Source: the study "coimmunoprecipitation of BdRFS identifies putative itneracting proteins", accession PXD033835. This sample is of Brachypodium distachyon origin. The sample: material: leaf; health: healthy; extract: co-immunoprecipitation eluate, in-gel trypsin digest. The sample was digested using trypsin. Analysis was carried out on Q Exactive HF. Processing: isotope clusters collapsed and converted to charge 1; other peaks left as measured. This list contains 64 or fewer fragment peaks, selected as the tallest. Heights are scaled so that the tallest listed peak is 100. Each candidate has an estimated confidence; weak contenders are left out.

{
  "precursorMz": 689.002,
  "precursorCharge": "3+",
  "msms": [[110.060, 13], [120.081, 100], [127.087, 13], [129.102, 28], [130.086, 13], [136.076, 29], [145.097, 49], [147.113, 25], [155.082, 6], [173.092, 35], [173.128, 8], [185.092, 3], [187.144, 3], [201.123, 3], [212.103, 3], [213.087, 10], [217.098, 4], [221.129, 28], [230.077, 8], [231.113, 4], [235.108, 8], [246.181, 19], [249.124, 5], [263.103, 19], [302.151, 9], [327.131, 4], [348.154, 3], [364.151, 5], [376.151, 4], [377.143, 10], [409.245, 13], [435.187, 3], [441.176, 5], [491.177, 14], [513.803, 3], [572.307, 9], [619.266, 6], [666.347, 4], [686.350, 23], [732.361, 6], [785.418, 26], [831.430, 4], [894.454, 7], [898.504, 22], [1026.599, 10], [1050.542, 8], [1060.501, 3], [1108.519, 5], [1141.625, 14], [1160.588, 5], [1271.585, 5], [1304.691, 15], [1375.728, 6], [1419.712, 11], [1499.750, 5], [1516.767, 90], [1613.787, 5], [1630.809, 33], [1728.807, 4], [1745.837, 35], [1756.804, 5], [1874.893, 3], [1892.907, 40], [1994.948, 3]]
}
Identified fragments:
- 147.113: y1
- 246.181: y2
- 409.245: y3
- 572.307: y4
- 686.350: y5
- 785.418: y6
- 898.504: y7
- 1026.599: y8
- 513.803: y8(2+)
- 1141.625: y9
- 1304.691: y10
- 1419.712: y11
- 1516.767: y12
- 1630.809: y13
- 1745.837: y14
- 1892.907: y15
- 173.092: b2
- 435.187: b4
- 129.102: y1-H2O
- 130.086: y1-NH3
- 1499.750: y12-NH3
- 1613.787: y13-NH3
- 1728.807: y14-NH3
- 1874.893: y15-H2O
- 155.082: b2-H2O
- 302.151: b3-H2O
- 145.097: a2
- 185.092: int(PD-CO)
- 212.103: int(NP)
- 213.087: int(PD)
- 221.129: int(TF-CO)
- 230.077: int(DN)
- 231.113: int(TF-H2O)
- 235.108: int(FD-CO)
- 249.124: int(TF)
- 263.103: int(FD)
- 327.131: int(YY)
- 364.151: int(TFD)
- 376.151: int(PDY)
- 377.143: int(FDN)
- 441.176: int(NYY)
- 491.177: int(PDYD)
- 732.361: int(PDYDKL)
- 120.081: immonium F
- 136.076: immonium Y
Suggested sequence: ATFDNPDYDKLVNYYVK 99%
Modifications: none
Elemental formula: C96H137N21O30
Explained intensity: 88%
Organism: Brachypodium distachyon
Order not shown by the fragments: A1-T2